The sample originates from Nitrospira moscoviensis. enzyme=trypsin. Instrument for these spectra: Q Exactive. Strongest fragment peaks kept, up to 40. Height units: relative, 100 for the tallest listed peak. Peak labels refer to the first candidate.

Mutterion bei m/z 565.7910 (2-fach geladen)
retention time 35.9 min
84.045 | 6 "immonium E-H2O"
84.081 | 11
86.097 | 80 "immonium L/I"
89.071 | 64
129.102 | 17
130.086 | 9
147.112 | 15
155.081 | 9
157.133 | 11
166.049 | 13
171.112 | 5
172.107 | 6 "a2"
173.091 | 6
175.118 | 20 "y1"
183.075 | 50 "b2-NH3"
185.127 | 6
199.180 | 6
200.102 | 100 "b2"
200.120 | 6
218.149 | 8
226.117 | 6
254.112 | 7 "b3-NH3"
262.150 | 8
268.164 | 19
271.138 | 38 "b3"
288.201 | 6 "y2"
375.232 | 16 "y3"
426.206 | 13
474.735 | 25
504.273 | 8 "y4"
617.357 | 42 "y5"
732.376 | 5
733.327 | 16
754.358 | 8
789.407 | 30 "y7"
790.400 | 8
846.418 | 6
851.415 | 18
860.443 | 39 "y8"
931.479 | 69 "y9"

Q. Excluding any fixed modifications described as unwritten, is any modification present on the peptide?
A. Nope.

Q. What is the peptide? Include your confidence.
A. AQAAGDLESLR (very high)

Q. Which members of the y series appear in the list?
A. y1, y2, y3, y4, y5, y7, y8 and y9.